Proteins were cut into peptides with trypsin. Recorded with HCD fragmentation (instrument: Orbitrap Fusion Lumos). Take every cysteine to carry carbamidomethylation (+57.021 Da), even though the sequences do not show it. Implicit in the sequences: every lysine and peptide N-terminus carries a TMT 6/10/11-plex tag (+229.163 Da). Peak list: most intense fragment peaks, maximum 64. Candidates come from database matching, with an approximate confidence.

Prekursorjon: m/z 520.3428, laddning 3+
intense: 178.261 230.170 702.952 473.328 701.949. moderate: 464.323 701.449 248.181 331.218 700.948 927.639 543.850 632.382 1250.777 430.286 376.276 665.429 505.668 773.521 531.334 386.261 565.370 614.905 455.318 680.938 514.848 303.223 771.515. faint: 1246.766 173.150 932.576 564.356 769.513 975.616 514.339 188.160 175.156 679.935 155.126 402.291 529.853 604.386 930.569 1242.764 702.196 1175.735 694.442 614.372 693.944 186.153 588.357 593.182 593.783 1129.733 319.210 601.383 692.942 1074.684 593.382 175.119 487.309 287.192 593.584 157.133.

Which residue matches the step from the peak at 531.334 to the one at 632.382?
The separation is 101.048, consistent with threonine (T) at residue mass 101.048.

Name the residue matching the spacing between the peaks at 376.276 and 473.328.
That is a gap of 97.052, so it matches proline (P) (residue mass 97.053).

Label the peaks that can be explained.
- 376.276: y1
- 473.328: y2
- 927.639: y4
- 464.323: y4++
- 514.848: y5++
- 1129.733: y6
- 565.370: y6++
- 614.905: y7++
- 331.218: b1
- 430.286: b2
- 531.334: b3
- 632.382: b4
- 543.850: b6++
- 455.318: y2-H2O
- 614.372: b4-H2O
- 303.223: a1
- 402.291: a2
- 604.386: a4
- 514.339: prec-H2O+++
- 230.170: whole tag

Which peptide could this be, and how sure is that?
1. TVTTPKPK, 0.99

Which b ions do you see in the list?
b1, b2, b3, b4 and b6.

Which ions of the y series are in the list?
y1, y2, y4, y5, y6 and y7.

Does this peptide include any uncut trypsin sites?
None.